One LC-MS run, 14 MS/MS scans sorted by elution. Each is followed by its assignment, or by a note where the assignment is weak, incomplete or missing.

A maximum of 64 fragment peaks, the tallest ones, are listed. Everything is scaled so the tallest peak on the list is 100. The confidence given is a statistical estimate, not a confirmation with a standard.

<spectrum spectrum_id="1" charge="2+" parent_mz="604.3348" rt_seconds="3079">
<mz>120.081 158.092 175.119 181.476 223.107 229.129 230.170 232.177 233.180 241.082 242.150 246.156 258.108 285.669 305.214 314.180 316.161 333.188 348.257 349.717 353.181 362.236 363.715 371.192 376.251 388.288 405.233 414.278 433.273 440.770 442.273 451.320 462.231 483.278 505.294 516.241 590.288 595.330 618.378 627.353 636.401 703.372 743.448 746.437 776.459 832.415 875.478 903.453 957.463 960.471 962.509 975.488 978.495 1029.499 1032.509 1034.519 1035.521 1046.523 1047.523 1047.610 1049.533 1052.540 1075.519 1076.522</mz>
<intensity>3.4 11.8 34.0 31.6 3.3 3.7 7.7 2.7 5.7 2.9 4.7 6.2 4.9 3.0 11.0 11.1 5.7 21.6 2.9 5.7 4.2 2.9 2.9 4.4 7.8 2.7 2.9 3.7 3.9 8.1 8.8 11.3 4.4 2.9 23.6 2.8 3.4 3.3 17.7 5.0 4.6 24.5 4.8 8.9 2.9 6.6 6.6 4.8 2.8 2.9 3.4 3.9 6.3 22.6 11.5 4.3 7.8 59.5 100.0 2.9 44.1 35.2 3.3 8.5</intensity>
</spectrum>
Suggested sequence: (tmtpro)-AELQESAR
Estimated confidence: 99%
Ions assigned:
158.09	y1-NH3+
175.12	y1+
223.11	y4-NH3++
229.13	y2-NH3+
246.16	y2+
305.21	intact tag
316.16	y3-NH3+
333.19	y3+
348.26	a1+
353.18	ELQ-H2O internal
371.19	ELQ internal
376.25	b1+
462.23	y4+
505.29	b2+
590.29	y5+
595.33	precursor-H2O++
618.38	b3+
703.37	y6+
746.44	b4+
832.42	y7+
875.48	b5+
962.51	b6+

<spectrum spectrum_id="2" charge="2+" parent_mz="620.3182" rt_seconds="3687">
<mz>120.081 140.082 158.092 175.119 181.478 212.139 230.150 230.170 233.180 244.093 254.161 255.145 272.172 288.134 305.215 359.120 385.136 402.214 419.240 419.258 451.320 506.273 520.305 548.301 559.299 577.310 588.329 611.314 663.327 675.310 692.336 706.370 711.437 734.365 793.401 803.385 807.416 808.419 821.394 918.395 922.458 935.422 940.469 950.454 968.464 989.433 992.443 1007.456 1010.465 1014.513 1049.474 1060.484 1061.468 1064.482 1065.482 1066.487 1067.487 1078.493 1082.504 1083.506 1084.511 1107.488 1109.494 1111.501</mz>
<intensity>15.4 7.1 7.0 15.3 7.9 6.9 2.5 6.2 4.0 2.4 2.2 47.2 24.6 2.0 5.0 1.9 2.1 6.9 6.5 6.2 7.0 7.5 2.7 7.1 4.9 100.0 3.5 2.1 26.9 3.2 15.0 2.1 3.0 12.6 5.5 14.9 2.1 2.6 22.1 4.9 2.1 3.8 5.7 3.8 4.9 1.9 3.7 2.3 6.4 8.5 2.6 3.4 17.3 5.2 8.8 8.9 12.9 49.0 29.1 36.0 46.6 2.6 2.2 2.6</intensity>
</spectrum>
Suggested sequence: (tmtpro)-NEN(deam)ASFPR
Estimated confidence: 99%
Ions assigned:
120.08	imm F
158.09	y1-NH3+
175.12	y1+
254.16	y2-H2O+
255.15	y2-NH3+
272.17	y2+
305.22	intact tag
402.21	y3-NH3+
419.24	y3+
419.26	b1+
506.27	y4+
520.31	a2+
548.30	b2+
559.30	y5-H2O+
577.31	y5+
611.31	precursor-H2O++
663.33	b3+
675.31	y6-NH3+
692.34	y6+
706.37	a4+
734.37	b4+
793.40	a5+
803.39	b5-H2O+
821.39	b5+
940.47	a6+
950.45	b6-H2O+
968.46	b6+

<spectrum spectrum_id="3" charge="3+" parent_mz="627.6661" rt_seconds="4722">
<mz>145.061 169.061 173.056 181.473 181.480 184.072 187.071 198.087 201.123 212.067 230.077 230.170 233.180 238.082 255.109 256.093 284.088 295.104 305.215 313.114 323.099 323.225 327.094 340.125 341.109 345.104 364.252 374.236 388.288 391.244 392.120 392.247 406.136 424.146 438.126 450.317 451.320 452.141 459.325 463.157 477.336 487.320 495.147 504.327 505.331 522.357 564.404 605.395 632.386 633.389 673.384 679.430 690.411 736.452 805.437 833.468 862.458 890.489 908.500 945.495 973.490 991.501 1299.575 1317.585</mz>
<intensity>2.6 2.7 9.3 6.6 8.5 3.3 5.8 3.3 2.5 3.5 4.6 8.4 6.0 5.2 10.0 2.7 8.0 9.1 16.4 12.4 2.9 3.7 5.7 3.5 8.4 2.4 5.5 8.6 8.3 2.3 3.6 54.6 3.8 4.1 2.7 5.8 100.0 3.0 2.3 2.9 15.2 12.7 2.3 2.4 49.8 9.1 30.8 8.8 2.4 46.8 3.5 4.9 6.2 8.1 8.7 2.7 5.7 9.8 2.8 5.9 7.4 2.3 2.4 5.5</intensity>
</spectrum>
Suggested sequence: (tmtpro)-SIQGDGEGD(-h2o)GDLK(tmtpro)
Estimated confidence: 80%
Not ruled out: (tmtpro)-SIQGDGE(-h2o)GDGDLK(tmtpro) (10%)
Ions assigned for the leading candidate:
145.06	GD-CO internal
169.06	GE-H2O internal
173.06	GD internal
187.07	GE internal
212.07	GD(-h2o)G internal
230.08	GDG internal
284.09	EGD(-h2o) internal
305.22	intact tag
327.09	GD(-h2o)GD internal
341.11	GEGD(-h2o) internal
364.25	a1+
392.25	b1+
451.32	y1+
477.34	a2+
487.32	b2-H2O+
505.33	b2+
564.40	y2+
605.40	a3+
633.39	b3+
673.38	b4-NH3+
679.43	y3+
690.41	b4+
736.45	y4+
805.44	b5+
833.47	y5+
862.46	b6+
890.49	y6+
973.49	b7-H2O+
991.50	b7+
1299.58	b11-H2O+
1317.59	b11+

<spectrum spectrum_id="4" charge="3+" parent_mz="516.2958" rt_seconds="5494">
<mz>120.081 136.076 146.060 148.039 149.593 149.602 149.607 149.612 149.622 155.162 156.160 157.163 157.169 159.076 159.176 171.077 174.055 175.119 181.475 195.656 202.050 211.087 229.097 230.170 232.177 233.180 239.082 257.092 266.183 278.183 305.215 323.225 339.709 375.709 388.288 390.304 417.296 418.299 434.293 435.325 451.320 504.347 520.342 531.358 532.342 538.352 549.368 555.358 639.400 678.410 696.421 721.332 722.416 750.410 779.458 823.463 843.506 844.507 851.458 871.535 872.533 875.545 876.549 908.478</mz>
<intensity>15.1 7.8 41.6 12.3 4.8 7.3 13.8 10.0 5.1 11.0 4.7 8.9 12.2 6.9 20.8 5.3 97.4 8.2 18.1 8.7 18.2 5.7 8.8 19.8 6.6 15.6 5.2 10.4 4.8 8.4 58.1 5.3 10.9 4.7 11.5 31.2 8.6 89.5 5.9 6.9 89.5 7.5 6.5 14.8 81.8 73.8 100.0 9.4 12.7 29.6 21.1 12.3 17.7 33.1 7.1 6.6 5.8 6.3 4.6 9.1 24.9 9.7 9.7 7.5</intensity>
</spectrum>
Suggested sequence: (tmtpro)-LNW(diox)TGTSK(tmtpro)
Estimated confidence: 90%
Ions assigned:
159.08	TG internal
305.22	intact tag
339.71	y4-H2O++
390.30	a1+
418.30	b1+
434.29	y1-NH3+
451.32	y1+
504.35	a2+
520.34	y2-H2O+
532.34	b2+
538.35	y2+
639.40	y3+
678.41	y4-H2O+
696.42	y4+
722.42	a3+
750.41	b3+
779.46	y5-H2O+
823.46	a4+
851.46	b4+
908.48	b5+

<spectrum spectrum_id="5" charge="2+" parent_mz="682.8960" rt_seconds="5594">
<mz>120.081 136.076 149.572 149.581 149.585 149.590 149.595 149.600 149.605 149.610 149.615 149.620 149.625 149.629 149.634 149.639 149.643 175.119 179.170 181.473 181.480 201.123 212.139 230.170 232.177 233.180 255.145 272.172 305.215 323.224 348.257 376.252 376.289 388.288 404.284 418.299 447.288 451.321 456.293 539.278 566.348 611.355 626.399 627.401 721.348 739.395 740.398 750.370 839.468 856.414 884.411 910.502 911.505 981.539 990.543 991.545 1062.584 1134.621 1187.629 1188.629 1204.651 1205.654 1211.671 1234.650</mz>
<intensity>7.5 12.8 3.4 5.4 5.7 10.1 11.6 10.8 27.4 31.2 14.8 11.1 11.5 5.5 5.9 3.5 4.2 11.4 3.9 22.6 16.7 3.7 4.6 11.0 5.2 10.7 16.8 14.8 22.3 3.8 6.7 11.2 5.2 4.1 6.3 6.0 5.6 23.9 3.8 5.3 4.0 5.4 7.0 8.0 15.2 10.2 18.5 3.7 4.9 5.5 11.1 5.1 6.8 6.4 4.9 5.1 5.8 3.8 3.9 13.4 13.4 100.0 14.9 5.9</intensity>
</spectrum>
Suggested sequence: (tmtpro)-AAYQ(deam)VAALPR
Estimated confidence: 80%
Ions assigned:
136.08	imm Y
175.12	y1+
255.15	y2-NH3+
272.17	y2+
305.22	intact tag
348.26	a1+
376.25	b1+
447.29	b2+
456.29	y4+
626.40	y6+
739.40	b4+

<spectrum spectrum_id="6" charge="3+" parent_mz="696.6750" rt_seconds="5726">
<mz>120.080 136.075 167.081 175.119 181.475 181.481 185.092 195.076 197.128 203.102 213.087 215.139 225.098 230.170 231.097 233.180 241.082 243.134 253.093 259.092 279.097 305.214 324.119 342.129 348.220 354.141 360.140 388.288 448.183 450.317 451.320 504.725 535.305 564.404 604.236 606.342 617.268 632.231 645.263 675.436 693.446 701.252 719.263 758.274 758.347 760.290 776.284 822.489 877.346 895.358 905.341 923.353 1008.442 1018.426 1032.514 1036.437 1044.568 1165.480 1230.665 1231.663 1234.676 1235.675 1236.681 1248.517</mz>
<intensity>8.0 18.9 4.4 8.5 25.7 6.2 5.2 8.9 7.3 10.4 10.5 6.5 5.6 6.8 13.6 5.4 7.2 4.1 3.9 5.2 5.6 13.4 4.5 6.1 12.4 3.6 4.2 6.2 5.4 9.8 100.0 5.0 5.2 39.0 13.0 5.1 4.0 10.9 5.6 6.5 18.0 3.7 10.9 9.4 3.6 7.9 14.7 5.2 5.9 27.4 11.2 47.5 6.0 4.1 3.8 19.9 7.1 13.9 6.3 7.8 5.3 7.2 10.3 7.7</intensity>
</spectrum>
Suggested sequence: YDTDHSGFIETEELK(tmtpro)
Estimated confidence: 99%
Ions assigned:
120.08	imm F
136.08	imm Y
203.10	ET-CO internal
213.09	ET-H2O internal
215.14	IE-CO internal
225.10	HS internal
231.10	ET internal
241.08	EE-H2O internal
243.13	IE internal
253.09	DH internal
259.09	EE internal
279.10	b2+
305.21	intact tag
342.13	ETE-H2O internal
354.14	TDH internal
360.14	ETE internal
451.32	y1+
564.40	y2+
604.24	a5+
632.23	b5+
675.44	y3-H2O+
693.45	y3+
701.25	b6-H2O+
719.26	b6+
758.27	b7-H2O+
776.28	b7+
822.49	y4+
895.36	a8+
905.34	b8-H2O+
923.35	b8+
1008.44	a9+
1018.43	b9-H2O+
1036.44	b9+
1165.48	b10+
1248.52	b11-H2O+

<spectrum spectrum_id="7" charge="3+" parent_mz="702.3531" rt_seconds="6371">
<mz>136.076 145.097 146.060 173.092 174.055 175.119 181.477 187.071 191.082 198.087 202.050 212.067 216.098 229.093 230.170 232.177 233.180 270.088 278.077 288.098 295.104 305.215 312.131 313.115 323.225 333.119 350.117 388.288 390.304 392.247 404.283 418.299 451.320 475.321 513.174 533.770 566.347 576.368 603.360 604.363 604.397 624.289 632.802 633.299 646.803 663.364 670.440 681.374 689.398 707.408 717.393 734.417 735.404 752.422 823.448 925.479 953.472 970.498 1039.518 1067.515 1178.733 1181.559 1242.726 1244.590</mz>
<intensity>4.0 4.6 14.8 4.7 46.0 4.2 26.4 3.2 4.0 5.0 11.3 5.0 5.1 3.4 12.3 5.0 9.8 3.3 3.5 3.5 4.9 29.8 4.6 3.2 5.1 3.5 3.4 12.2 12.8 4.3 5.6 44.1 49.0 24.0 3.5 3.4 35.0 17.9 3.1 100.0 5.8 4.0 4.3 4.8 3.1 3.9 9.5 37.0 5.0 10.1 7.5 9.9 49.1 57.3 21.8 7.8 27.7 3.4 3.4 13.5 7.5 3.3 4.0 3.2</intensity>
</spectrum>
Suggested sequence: (tmtpro)-LGEMW(diox)NNTAADDK(tmtpro)
Estimated confidence: 90%
Ions assigned:
145.10	TA-CO internal
173.09	TA internal
187.07	GE internal
198.09	NT-H2O internal
216.10	NT internal
229.09	NN internal
305.22	intact tag
333.12	W(diox)N internal
350.12	MW(diox) internal
390.30	a1+
418.30	b1+
451.32	y1+
475.32	b2+
566.35	y2+
576.37	a3+
604.36	b3+
663.36	y3-H2O+
681.37	y3+
707.41	a4+
717.39	b4-H2O+
735.40	b4+
823.45	y5+
925.48	a5+
953.47	b5+
1039.52	a6+
1067.52	b6+
1181.56	b7+

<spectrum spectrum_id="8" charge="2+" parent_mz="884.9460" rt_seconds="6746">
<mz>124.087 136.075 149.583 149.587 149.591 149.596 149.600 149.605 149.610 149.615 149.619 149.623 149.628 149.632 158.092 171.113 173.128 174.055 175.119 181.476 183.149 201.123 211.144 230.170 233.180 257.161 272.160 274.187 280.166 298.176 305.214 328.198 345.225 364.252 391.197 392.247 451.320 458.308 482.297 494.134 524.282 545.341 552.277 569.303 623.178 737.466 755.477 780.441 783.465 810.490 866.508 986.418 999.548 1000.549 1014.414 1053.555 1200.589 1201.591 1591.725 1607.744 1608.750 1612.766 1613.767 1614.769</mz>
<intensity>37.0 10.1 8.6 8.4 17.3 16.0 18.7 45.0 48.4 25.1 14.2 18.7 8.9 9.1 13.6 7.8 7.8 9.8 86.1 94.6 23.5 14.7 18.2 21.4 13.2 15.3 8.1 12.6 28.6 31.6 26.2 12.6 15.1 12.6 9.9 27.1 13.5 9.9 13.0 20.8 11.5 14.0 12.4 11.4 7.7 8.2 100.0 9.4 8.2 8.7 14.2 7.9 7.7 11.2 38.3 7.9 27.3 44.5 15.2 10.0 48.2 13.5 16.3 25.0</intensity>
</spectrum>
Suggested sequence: (tmtpro)-SC(cam)W(diox)DEPLSIAVR
Estimated confidence: 90%
Ions assigned:
158.09	y1-NH3+
175.12	y1+
257.16	y2-NH3+
272.16	SIA internal
274.19	y2+
280.17	PLS-H2O internal
298.18	PLS internal
305.21	intact tag
328.20	y3-NH3+
345.23	y3+
364.25	a1+
392.25	b1+
458.31	y4+
482.30	PLSIA internal
494.13	C(cam)W(diox)D internal
524.28	a2+
545.34	y5+
552.28	b2+
623.18	C(cam)W(diox)DE internal
737.47	y7-H2O+
755.48	y7+
866.51	y8-H2O+
986.42	a5+
999.55	y9+
1014.41	b5+
1200.59	y10-NH3+

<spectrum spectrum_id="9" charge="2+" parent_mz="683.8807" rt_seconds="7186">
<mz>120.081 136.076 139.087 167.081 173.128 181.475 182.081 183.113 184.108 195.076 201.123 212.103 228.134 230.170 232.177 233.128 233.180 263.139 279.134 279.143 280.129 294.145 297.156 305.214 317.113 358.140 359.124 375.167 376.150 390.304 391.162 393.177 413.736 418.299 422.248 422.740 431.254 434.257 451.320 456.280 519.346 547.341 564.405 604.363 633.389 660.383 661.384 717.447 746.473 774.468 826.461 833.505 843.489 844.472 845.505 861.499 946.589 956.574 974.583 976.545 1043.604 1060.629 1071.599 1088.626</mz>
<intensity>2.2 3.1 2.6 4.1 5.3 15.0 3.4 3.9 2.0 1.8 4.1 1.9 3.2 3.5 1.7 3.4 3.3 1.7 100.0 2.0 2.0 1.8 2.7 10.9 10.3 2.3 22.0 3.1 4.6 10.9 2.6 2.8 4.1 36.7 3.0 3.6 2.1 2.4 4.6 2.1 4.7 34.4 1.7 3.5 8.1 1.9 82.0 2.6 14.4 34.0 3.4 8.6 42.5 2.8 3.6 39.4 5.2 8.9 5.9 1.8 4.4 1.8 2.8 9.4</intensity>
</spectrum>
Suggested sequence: (tmtpro)-LENLSLNPY
Estimated confidence: 99%
Ions assigned:
136.08	imm Y
173.13	LS-CO internal
182.08	y1+
183.11	LS-H2O internal
184.11	NP-CO internal
201.12	LS internal
212.10	NP internal
228.13	NL internal
279.13	y2+
305.21	intact tag
375.17	y3-H2O+
376.15	y3-NH3+
390.30	a1+
393.18	y3+
418.30	b1+
519.35	a2+
547.34	b2+
633.39	a3+
661.38	b3+
746.47	a4+
774.47	b4+
833.51	a5+
843.49	b5-H2O+
844.47	b5-NH3+
861.50	b5+
946.59	a6+
956.57	b6-H2O+
974.58	b6+
1060.63	a7+
1071.60	b7-NH3+
1088.63	b7+

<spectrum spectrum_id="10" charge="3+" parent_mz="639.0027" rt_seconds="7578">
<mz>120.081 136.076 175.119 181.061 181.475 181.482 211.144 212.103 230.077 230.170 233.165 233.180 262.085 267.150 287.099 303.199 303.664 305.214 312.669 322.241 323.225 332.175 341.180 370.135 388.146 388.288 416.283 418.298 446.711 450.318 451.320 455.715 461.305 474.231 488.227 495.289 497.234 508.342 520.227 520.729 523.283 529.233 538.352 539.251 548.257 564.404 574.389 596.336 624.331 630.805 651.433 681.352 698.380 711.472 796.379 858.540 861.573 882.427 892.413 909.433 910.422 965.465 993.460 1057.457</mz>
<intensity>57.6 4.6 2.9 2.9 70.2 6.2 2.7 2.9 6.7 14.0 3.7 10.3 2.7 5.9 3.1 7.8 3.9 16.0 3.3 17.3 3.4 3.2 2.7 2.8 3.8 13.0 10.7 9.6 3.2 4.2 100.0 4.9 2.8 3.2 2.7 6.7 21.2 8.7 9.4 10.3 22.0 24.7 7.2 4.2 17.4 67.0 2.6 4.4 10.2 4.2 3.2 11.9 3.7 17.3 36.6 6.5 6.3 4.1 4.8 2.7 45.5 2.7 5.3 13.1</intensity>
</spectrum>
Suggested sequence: (tmtpro)-W(diox)TGDNM(ox)FFIK(tmtpro)
Estimated confidence: 90%
Ions assigned:
120.08	imm F
230.08	DN internal
262.09	NM(ox) internal
287.10	GDN internal
305.21	intact tag
388.15	TGDN internal
451.32	y1+
495.29	a1+
523.28	b1+
564.40	y2+
596.34	a2+
624.33	b2+
681.35	b3+
711.47	y3+
796.38	b4+
858.54	y4+
882.43	a5+
892.41	b5-H2O+
910.42	b5+
993.46	b6-CH4SO+
1057.46	b6+

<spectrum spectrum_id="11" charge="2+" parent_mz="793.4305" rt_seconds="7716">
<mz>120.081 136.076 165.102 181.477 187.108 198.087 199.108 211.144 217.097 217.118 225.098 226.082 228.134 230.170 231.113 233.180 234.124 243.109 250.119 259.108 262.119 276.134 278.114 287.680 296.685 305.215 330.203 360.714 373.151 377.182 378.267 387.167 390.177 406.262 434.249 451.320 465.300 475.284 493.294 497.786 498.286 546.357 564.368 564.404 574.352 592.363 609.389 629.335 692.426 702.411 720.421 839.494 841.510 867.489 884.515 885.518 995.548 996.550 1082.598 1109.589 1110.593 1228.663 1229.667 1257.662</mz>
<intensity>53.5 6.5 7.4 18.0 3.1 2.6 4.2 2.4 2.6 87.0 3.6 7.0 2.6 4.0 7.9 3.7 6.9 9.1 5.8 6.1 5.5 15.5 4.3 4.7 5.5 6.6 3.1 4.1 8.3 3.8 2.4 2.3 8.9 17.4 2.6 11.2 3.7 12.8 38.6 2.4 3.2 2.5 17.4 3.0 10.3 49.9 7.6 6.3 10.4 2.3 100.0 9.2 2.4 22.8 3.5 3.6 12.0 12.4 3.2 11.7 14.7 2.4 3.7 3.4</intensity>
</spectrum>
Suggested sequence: (tmtpro)-TSVQFQNFLPT
Estimated confidence: 99%
Ions assigned:
120.08	imm F
187.11	SV internal
199.11	y2-H2O+
211.14	LP internal
217.12	y2+
228.13	VQ internal
234.12	NF-CO internal
243.11	QN internal
262.12	NF internal
276.13	QF internal
305.22	intact tag
330.20	y3+
378.27	a1+
390.18	FQN internal
406.26	b1+
465.30	a2+
475.28	b2-H2O+
493.29	b2+
564.37	a3+
574.35	b3-H2O+
592.36	b3+
692.43	a4+
702.41	b4-H2O+
720.42	b4+
839.49	a5+
867.49	b5+
995.55	b6+
996.55	b6+ iso1
1109.59	b7+
1110.59	b7+ iso1

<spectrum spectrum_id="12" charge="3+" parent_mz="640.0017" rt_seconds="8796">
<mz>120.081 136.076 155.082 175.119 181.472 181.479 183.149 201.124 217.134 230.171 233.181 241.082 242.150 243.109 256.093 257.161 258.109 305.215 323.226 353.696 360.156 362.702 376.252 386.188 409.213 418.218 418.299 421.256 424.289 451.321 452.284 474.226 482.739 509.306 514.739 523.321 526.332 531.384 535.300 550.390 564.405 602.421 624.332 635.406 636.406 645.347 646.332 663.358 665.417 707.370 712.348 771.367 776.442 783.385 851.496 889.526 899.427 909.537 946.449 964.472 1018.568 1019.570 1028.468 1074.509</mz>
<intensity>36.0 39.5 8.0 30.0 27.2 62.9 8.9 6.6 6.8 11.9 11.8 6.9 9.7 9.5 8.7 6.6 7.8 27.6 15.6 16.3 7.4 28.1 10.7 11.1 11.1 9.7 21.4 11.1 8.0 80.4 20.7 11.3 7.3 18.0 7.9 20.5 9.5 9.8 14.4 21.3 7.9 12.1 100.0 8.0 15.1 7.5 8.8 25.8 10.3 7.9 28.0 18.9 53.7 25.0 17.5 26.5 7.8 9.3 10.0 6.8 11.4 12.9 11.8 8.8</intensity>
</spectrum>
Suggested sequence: (tmtpro)-FGDM(ox)QEIIQNFVR as its M+1 isotope
Estimated confidence: 99%
Ions assigned:
120.08	imm F
175.12	y1+
257.16	y2-NH3+
305.22	intact tag
421.26	y3+
424.29	a1+
452.28	b1+
509.31	b2+
535.30	y4+
624.33	b3+
646.33	y5-NH3+
663.36	y5+
707.37	b4-CH4SO+
771.37	b4+
776.44	y6+
889.53	y7+
899.43	b5+
964.47	b6-CH4SO+
1018.57	y8+
1019.57	y8+ iso1
1028.47	b6+

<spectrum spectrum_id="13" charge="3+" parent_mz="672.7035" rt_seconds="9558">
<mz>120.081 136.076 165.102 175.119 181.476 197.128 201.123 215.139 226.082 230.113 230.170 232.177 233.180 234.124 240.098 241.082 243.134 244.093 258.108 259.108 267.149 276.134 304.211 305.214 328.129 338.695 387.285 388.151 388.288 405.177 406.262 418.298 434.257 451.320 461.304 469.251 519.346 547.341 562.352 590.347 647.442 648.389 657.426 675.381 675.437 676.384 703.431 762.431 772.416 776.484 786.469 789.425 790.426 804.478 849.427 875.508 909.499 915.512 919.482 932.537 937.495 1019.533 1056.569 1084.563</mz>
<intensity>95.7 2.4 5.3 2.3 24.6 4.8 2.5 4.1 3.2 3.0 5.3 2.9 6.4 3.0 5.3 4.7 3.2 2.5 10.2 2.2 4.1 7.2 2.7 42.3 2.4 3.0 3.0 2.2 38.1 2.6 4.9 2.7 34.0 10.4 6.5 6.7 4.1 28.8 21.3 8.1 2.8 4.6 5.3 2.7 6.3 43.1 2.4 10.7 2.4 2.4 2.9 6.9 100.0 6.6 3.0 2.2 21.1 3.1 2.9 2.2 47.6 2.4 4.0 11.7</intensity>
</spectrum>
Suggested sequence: (tmtpro)-ELENFFQELE(-h2o)K(tmtpro)
Estimated confidence: 90%
Ions assigned:
120.08	imm F
215.14	LE-CO internal
226.08	EN-H2O internal
230.11	QE-CO internal
240.10	QE-H2O internal
243.13	LE internal
244.09	EN internal
258.11	QE internal
276.13	FQ internal
305.21	intact tag
405.18	FQE internal
406.26	a1+
434.26	b1+
451.32	y1+
519.35	a2+
547.34	b2+
562.35	y2+
648.39	a3+
657.43	y3-H2O+
675.44	y3+
676.38	b3+
762.43	a4+
772.42	b4-H2O+
786.47	y4-H2O+
790.43	b4+
804.48	y4+
909.50	a5+
915.51	y5-NH3+
919.48	b5-H2O+
932.54	y5+
937.50	b5+
1056.57	a6+
1084.56	b6+

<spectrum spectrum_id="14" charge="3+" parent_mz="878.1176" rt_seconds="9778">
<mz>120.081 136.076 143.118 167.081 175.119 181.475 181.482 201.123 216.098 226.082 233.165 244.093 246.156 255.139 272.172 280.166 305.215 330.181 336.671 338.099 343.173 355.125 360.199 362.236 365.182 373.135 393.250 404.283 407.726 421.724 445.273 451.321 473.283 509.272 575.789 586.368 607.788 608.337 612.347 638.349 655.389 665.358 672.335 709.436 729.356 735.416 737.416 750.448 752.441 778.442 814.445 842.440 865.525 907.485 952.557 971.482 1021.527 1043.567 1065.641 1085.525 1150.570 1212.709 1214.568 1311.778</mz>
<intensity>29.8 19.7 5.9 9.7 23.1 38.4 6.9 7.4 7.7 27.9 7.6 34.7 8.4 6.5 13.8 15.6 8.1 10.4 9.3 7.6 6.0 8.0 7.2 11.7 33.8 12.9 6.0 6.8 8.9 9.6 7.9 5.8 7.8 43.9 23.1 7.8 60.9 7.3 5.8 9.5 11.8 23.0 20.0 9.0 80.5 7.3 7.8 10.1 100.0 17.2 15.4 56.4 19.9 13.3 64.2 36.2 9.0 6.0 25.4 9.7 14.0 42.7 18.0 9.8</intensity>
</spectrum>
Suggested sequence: (tmtpro)-GM(diox)YGIENEVFLSLPC(cam)ILNAR
Estimated confidence: 35%
Ions assigned:
120.08	imm F
136.08	imm Y
175.12	y1+
246.16	y2+
305.22	intact tag
343.17	y3-NH3+
360.20	y3+
362.24	b1+
473.28	y4+
586.37	y5+
1043.57	y9+

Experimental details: The study covers Homo sapiens and Mus musculus. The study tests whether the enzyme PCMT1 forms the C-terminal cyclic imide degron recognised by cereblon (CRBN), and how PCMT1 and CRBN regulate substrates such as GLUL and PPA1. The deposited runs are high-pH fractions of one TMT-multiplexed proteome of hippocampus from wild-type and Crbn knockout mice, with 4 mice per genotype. Conditions of this sample: run type: fraction series; material: hippocampus; tmt channels: wild type and Crbn knockout mice (4 each); fraction: 7. The peptides result from digestion with trypsin. Instrument and fragmentation method: Orbitrap Eclipse, HCD.